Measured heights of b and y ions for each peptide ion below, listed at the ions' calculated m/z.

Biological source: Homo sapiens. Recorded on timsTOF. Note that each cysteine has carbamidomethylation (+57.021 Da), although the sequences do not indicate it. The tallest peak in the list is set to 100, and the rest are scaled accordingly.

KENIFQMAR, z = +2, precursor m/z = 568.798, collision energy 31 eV
246.156=42 = y2
258.145=100 = b2
372.188=83 = b3
377.197=88 = y3
505.255=72 = y4
632.340=61 = b5
652.324=96 = y5
760.399=62 = b6
765.408=97 = y6
879.451=38 = y7
891.439=67 = b7
1008.493=63 = y8

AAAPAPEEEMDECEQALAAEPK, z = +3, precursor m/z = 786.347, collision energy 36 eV
244.166=33 = y2
311.171=53 = b4
373.208=41 = y3
382.208=100 = b5
414.235=67 = y8^2
444.245=33 = y4
479.261=14 = b6
515.282=53 = y5
558.771=36 = y10^2
608.304=31 = b7
623.293=35 = y11^2
628.366=74 = y6
680.806=75 = y12^2
699.404=49 = y7
737.346=39 = b8
746.326=31 = y13^2
827.462=24 = y8
866.389=19 = b9
956.505=45 = y9
988.417=28 = y17^2
997.430=18 = b10
1023.935=32 = y18^2
1072.462=43 = y19^2
1112.456=20 = b11
1116.535=19 = y10
1241.499=8 = b12
1245.578=22 = y11
1360.605=13 = y12
1401.530=22 = b13
1658.631=34 = b15

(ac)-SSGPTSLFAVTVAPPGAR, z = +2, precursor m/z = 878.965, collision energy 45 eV
274.103=26 = b3
371.156=28 = b4
400.230=24 = y4
472.204=44 = b5
497.283=100 = y5
559.236=43 = b6
568.320=44 = y6
667.389=62 = y7
672.320=26 = b7
768.436=29 = y8
819.388=21 = b8
867.505=36 = y9
890.425=21 = b9
938.542=12 = y10
989.494=13 = b10
1085.610=22 = y11
1090.542=31 = b11
1198.694=14 = y12
1260.647=10 = b13
1285.726=9 = y13
1386.774=28 = y14

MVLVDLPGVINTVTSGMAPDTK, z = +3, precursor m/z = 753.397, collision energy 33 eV
248.160=49 = y2
344.200=67 = b3
443.269=42 = b4
454.213=69 = y9^2
460.240=35 = y4
531.277=100 = y5
558.296=35 = b5
662.318=25 = y6
671.380=46 = b6
719.339=52 = y7
794.406=65 = y16^2
806.371=71 = y8
825.454=65 = b8
850.948=20 = y17^2
907.419=55 = y9
908.461=51 = y18^2
924.522=63 = b9
1006.487=35 = y10
1014.538=50 = y20^2
1107.535=71 = y11
1252.697=30 = b12